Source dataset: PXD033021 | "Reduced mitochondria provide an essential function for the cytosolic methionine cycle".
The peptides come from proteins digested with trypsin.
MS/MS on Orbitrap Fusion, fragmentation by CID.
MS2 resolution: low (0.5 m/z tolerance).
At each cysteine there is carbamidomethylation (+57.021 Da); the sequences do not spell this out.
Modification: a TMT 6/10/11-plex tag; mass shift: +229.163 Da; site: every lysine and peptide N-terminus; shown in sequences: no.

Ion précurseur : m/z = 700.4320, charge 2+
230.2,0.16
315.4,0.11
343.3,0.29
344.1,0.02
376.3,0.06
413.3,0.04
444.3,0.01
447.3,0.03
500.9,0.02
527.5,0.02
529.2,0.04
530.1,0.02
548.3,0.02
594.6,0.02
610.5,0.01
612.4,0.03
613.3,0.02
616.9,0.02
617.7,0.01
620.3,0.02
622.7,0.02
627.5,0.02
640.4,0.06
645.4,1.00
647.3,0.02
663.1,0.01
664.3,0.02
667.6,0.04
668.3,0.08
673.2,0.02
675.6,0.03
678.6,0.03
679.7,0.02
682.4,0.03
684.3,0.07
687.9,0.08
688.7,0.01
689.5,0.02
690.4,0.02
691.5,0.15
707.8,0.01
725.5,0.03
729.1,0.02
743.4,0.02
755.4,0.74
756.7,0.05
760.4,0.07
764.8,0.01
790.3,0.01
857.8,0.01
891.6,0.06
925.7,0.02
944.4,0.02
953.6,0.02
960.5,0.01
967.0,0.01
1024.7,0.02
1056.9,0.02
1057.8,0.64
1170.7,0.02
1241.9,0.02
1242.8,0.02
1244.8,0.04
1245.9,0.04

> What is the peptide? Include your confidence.
LPSIDPTAK
ID confidence: very high, 99%

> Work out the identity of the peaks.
{"315.4": "a1", "343.3": "b1", "376.3": "y1", "447.3": "y2", "527.5": "b3", "612.4": "a4", "627.5": "y4-H2O", "640.4": "b4", "645.4": "y4", "691.5": "prec-H2O++", "755.4": "b5", "760.4": "y5", "1024.7": "b8", "1057.8": "y8"}

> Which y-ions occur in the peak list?
y1, y2, y4, y5 and y8.